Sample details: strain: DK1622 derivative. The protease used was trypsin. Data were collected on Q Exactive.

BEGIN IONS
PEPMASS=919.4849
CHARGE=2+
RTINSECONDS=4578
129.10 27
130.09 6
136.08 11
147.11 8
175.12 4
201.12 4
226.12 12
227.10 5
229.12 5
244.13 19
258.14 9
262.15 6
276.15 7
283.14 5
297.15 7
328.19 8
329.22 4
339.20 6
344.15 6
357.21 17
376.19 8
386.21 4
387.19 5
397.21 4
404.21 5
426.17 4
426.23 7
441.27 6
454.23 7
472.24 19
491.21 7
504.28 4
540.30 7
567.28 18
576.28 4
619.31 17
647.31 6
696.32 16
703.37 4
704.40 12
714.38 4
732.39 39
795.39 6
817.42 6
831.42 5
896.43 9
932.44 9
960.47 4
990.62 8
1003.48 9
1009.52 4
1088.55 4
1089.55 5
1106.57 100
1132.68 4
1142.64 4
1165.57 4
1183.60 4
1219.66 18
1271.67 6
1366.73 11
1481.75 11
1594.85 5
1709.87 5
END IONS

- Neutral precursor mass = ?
  1836.955 Da, from (m/z − 1.00728) × 2.

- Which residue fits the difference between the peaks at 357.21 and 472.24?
  That is a gap of 115.03, so it matches aspartate (D) (residue mass 115.03).

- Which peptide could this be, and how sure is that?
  {"KDIDFLPLTVEYQEK": "99%"}

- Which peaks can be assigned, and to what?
  129.10 -> y1-H2O | 130.09 -> y1-NH3 | 136.08 -> immonium Y | 147.11 -> y1 | 201.12 -> internal-TV | 226.12 -> b2-H2O | 227.10 -> b2-NH3 | 229.12 -> internal-DI | 244.13 -> b2 | 258.14 -> y2-H2O | 276.15 -> y2 | 329.22 -> a3 | 339.20 -> b3-H2O | 344.15 -> internal-DID | 357.21 -> b3 | 376.19 -> internal-IDF | 386.21 -> y3-H2O | 387.19 -> y3-NH3 | 404.21 -> y3 | 454.23 -> b4-H2O | 472.24 -> b4 | 491.21 -> internal-DIDF | 567.28 -> y4 | 619.31 -> b5 | 696.32 -> y5 | 703.37 -> internal-PLTVEY | 704.40 -> a6 | 714.38 -> b6-H2O | 732.39 -> b6 | 795.39 -> y6 | 896.43 -> y7 | 1009.52 -> y8 | 1088.55 -> y9-H2O | 1089.55 -> y9-NH3 | 1106.57 -> y9 | 1142.64 -> b10 | 1219.66 -> y10 | 1366.73 -> y11 | 1481.75 -> y12 | 1594.85 -> y13 | 1709.87 -> y14

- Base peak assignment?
  m/z 1106.57, ion y9, the last 9 residues (PLTVEYQEK), charge 1+.

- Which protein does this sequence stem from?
  Polyribonucleotide nucleotidyltransferase (pnp, Q1DAM1), residues 48 to 62.

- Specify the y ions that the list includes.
  y1, y2, y3, y4, y5, y6, y7, y8, y9, y10, y11, y12, y13 and y14.